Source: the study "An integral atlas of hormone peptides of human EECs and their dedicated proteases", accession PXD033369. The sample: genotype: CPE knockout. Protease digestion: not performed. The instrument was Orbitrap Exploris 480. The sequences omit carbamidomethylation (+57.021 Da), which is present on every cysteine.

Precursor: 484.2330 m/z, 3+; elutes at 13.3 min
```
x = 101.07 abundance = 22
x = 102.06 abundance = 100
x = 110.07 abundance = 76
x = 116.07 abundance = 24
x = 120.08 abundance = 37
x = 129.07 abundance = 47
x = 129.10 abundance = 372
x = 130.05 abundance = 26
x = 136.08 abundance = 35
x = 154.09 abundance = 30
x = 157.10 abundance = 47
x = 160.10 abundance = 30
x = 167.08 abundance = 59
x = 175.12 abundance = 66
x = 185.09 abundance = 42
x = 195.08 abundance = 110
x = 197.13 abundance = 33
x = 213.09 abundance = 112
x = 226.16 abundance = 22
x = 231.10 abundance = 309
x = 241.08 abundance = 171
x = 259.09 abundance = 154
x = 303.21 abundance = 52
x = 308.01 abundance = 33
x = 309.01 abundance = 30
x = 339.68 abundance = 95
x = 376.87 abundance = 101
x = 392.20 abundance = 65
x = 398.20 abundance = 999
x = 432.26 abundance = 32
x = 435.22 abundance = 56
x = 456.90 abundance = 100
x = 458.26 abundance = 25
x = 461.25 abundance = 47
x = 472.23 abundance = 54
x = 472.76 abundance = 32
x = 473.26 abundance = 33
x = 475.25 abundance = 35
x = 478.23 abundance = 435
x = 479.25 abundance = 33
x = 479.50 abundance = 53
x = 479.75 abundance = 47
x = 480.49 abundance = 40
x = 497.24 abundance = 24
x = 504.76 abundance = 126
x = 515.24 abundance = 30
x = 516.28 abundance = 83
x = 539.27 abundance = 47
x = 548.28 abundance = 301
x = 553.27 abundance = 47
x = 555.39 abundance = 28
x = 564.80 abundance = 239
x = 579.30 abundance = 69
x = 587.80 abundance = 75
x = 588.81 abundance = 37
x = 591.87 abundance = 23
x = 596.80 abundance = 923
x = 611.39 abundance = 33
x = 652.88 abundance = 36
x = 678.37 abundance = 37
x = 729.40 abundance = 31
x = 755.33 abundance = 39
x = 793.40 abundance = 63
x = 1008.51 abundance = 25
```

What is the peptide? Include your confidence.
EEPSSKDVM[Oxidation]EKR [99%]

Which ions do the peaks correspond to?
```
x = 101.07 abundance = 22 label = ?
x = 102.06 abundance = 100 label = a1
x = 110.07 abundance = 76 label = ?
x = 116.07 abundance = 24 label = ?
x = 120.08 abundance = 37 label = ?
x = 129.07 abundance = 47 label = ?
x = 129.10 abundance = 372 label = ?
x = 130.05 abundance = 26 label = ?
x = 136.08 abundance = 35 label = ?
x = 154.09 abundance = 30 label = ?
x = 157.10 abundance = 47 label = PS-CO internal
x = 160.10 abundance = 30 label = ?
x = 167.08 abundance = 59 label = PS-H2O internal
x = 175.12 abundance = 66 label = y1
x = 185.09 abundance = 42 label = PS internal
x = 195.08 abundance = 110 label = ?
x = 197.13 abundance = 33 label = ?
x = 213.09 abundance = 112 label = ?
x = 226.16 abundance = 22 label = ?
x = 231.10 abundance = 309 label = a2
x = 241.08 abundance = 171 label = b2-H2O
x = 259.09 abundance = 154 label = b2
x = 303.21 abundance = 52 label = y2
x = 308.01 abundance = 33 label = ?
x = 309.01 abundance = 30 label = ?
x = 339.68 abundance = 95 label = y5++
x = 376.87 abundance = 101 label = ?
x = 392.20 abundance = 65 label = ?
x = 398.20 abundance = 999 label = y10+++
x = 432.26 abundance = 32 label = y3
x = 435.22 abundance = 56 label = ?
x = 456.90 abundance = 100 label = ?
x = 458.26 abundance = 25 label = ?
x = 461.25 abundance = 47 label = y7++
x = 472.23 abundance = 54 label = ?
x = 472.76 abundance = 32 label = y8-CH4SO++
x = 473.26 abundance = 33 label = y8-CH4SO++ 13C
x = 475.25 abundance = 35 label = ?
x = 478.23 abundance = 435 label = prec-H2O+++
x = 479.25 abundance = 33 label = ?
x = 479.50 abundance = 53 label = ?
x = 479.75 abundance = 47 label = ?
x = 480.49 abundance = 40 label = ?
x = 497.24 abundance = 24 label = ?
x = 504.76 abundance = 126 label = y8++
x = 515.24 abundance = 30 label = ?
x = 516.28 abundance = 83 label = y9-CH4SO++
x = 539.27 abundance = 47 label = y9-H2O++
x = 548.28 abundance = 301 label = y9++
x = 553.27 abundance = 47 label = ?
x = 555.39 abundance = 28 label = ?
x = 564.80 abundance = 239 label = y10-CH4SO++
x = 579.30 abundance = 69 label = y4
x = 587.80 abundance = 75 label = y10-H2O++
x = 588.81 abundance = 37 label = ?
x = 591.87 abundance = 23 label = ?
x = 596.80 abundance = 923 label = y10++
x = 611.39 abundance = 33 label = ?
x = 652.88 abundance = 36 label = ?
x = 678.37 abundance = 37 label = y5
x = 729.40 abundance = 31 label = y6-CH4SO
x = 755.33 abundance = 39 label = b7-H2O
x = 793.40 abundance = 63 label = y6
x = 1008.51 abundance = 25 label = y8
```